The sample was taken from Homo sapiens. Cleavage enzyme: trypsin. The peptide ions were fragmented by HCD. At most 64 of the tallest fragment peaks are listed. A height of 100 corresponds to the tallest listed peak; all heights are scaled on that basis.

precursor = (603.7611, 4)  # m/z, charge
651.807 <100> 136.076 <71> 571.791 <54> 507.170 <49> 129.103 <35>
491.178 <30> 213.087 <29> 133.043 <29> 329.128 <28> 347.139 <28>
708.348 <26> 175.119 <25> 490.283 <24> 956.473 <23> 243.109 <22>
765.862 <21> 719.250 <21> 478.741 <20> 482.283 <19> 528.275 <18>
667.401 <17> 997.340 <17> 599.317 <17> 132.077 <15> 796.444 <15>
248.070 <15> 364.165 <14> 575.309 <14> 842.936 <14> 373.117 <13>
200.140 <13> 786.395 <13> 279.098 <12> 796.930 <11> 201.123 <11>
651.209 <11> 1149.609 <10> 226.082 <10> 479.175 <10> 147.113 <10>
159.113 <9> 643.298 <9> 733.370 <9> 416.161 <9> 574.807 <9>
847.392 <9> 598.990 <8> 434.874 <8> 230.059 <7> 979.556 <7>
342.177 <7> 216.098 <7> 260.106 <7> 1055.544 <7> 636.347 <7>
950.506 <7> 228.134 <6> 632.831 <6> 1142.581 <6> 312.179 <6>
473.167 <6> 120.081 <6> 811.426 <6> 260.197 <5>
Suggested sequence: C[Carbamidomethyl]SVC[Carbamidomethyl]PDYDLC[Carbamidomethyl]SVC[Carbamidomethyl]EGKGLHR 0.99
PTMs: carbamidomethylation on C1, carbamidomethylation on C4, carbamidomethylation on C10 and carbamidomethylation on C13; Calculated monoisotopic mass: 2411.0127 Da; Mass error: +1.1 ppm; Share of listed intensity explained: 68%; Cleavages seen: 15 of 19; Protein match: Sequestosome-1 (SQSTM1, Q13501); Precursor neutral mass: 2411.015 Da; Residues whose order the peaks leave open: C1-S2, P5-D6, G15-K16, G17-L18
Ion assignments: y11 2+ = 651.81, immonium Y = 136.08, y10 2+ = 571.79, b4 = 507.17, internal PDYD = 491.18, internal PD = 213.09, a1 = 133.04, b3-H2O = 329.13, b3 = 347.14, y12 2+ = 708.35, y1 = 175.12, y8 = 956.47, y13 2+ = 765.86, b6 = 719.25, y8 2+ = 478.74, y4 = 482.28, y9 2+ = 528.28, y6 = 667.40, b8 = 997.34, y7 = 796.44, b2 = 248.07, internal C[Carbamidomethyl]PD = 373.12, internal DY = 279.10, a4 = 479.18, y11-NH3 2+ = 643.30, y14 2+ = 847.39, y11 3+ = 434.87, b2-H2O = 230.06, internal VC[Carbamidomethyl] = 260.11, y9 = 1055.54, y10 = 1142.58, y2 = 312.18